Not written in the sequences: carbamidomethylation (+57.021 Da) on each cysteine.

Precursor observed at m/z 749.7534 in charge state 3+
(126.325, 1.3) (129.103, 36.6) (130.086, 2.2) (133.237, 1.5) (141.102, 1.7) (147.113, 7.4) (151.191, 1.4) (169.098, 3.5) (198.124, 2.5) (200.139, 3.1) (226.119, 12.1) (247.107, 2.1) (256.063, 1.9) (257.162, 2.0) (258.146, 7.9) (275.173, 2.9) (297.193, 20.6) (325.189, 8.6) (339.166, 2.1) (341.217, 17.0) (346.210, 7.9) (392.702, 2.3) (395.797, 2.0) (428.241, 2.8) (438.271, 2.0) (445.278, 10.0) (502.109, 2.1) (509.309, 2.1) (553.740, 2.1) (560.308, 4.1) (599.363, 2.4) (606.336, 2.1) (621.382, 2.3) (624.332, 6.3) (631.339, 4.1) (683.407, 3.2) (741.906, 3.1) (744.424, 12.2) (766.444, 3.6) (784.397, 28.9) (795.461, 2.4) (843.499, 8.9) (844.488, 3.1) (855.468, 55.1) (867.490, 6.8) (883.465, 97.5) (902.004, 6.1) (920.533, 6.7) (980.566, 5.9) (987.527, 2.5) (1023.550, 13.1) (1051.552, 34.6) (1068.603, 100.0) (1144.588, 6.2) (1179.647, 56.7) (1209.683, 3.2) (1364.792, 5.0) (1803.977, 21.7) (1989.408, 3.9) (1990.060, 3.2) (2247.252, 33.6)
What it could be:
- LGREEAAGVPAKPQVLADVAQK 99%
PTMs: none
Calculated mass: 2246.2383 Da
Cleavages seen: 12 of 21
Protein: Protein PTCD3 homolog, mitochondrial-like (LOC113508484, A0A7E5X4M0)
Precursor neutral mass: 2246.238 Da
Order not shown by the fragments: L1-G8, P10-A11, P13-Q14
Peak labels: 129.103 = y1-H2O, 130.086 = y1-NH3, 141.102 = internal-PA-CO, 147.113 = y1, 169.098 = internal-PA, 198.124 = internal-PQ-CO, 200.139 = internal-AK, 226.119 = internal-PQ, 257.162 = y2-H2O, 258.146 = y2-NH3, 275.173 = y2, 297.193 = internal-PAK, 325.189 = internal-PQV, 341.217 = internal-QVL, 346.210 = y3, 392.702 = b8^2, 438.271 = internal-PQVL, 445.278 = y4, 509.309 = internal-PQVLA, 560.308 = y5, 624.332 = internal-PQVLAD, 631.339 = y6, 744.424 = y7, 784.397 = b8, 843.499 = y8, 844.488 = b17^2, 855.468 = a9, 883.465 = b9, 902.004 = b18^2, 1051.552 = b11, 1068.603 = y10, 1179.647 = b12, 1364.792 = y13, 2247.252 = prec

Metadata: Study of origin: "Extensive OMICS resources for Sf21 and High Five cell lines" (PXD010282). The study's record names Spodoptera frugiperda and Trichoplusia ni. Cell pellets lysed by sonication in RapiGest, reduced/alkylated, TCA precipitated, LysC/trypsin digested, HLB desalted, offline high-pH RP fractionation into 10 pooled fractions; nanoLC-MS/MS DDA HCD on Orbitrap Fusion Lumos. Recorded for this sample: strain: High Five; material: cells; extract: tryptic peptides, high pH reversed-phase prefractionated; method: MaxQuant Andromeda peak list, HCD FTMS. Digestion was done with trypsin. Peaks come from MaxQuant's processed lists, in which most multiply charged fragments are given as 1+.